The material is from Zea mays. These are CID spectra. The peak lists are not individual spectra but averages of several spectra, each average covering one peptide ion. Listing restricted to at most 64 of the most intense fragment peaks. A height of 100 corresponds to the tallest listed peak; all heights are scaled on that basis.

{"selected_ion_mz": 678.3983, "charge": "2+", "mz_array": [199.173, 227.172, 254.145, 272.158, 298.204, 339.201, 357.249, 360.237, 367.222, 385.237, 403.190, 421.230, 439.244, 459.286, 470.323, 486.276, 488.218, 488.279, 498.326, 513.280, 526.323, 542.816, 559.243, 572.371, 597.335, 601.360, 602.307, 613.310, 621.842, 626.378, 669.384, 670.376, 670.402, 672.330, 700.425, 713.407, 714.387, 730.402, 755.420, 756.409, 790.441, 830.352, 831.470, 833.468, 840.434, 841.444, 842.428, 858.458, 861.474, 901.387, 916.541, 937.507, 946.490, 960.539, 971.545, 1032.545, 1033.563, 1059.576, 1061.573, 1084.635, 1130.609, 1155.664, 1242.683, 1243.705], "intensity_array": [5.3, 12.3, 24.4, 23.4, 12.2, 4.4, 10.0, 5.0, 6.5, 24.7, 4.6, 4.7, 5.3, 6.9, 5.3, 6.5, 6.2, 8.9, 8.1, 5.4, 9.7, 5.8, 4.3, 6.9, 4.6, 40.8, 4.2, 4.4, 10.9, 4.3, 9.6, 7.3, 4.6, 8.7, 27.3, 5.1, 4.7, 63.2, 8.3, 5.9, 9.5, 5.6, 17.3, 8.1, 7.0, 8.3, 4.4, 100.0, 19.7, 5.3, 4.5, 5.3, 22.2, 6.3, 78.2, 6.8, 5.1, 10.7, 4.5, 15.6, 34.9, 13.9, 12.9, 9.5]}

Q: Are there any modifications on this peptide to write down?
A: No, none to report.

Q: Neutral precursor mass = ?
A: The value is 1354.782 Da, the product of (m/z − 1.00728) and 2.

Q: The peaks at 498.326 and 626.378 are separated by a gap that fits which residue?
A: Delta = 128.052; match: glutamine (Q) (residue mass 128.059).

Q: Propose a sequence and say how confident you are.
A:
* ISALLQELEALR - near certain

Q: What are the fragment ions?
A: 227.172 (int LL), 254.145 (b(3)-H2O), 272.158 (b(3)), 298.204 (int ALL), 357.249 (a(4)), 385.237 (b(4)), 470.323 (a(5)), 486.276 (y(8)^2+), 488.279 (y(4)), 498.326 (b(5)), 542.816 (y(9)^2+), 601.360 (y(5)), 621.842 (y(11)^2+), 626.378 (b(6)), 669.384 (prec-H2O^2+), 730.402 (y(6)), 755.420 (b(7)), 840.434 (y(7)-H2O), 841.444 (y(7)-NH3), 858.458 (y(7)), 971.545 (y(8)), 1084.635 (y(9)), 1155.664 (y(10)), 1242.683 (y(11)), 1243.705 (y(11) 13C)

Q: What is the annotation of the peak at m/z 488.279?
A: The ion y(4) gives the peak at m/z 488.279; it corresponds to the last 4 residues (EALR), charge 1+.

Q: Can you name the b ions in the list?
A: b3, b4, b5, b6 and b7.